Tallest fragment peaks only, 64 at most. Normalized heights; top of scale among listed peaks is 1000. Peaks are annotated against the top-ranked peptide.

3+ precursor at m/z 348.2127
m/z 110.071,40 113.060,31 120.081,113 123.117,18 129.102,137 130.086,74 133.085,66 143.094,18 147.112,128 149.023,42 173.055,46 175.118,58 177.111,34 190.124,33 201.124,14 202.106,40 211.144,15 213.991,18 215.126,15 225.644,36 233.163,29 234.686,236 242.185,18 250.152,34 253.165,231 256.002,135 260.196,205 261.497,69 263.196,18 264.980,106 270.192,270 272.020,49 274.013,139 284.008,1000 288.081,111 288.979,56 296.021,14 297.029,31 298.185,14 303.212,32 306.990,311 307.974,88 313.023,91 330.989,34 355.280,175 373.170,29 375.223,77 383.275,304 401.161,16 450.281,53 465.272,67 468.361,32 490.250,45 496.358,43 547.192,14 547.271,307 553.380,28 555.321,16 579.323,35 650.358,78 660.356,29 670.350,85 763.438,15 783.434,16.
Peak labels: 147.112 y1; 260.196 y2; 375.223 y3; 490.250 y4; 547.271 y5; 660.356 y6; 465.272 y8^2; 270.192 b2; 383.275 b3; 496.358 b4; 553.380 b5; 783.434 b7; 129.102 y1-18; 130.086 y1-17; 242.185 y2-18; 253.165 b2-17; 355.280 a3; 288.081 int. GDD
Likeliest peptide: IRLLGDDLK
P(correct): 99%
Modified residues: none; Theoretical neutral mass: 1041.6182 Da; Error: -1.9 ppm; Share of listed intensity explained: 39%; Source protein: MORC family CW-type zinc finger protein 1 (MORC1, Q86VD1); Protein positions: 597-605; Observed mass: 1041.616 Da

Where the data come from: The biological material was derived from Homo sapiens. Proteolysis was carried out with trypsin. Dissociation method: HCD.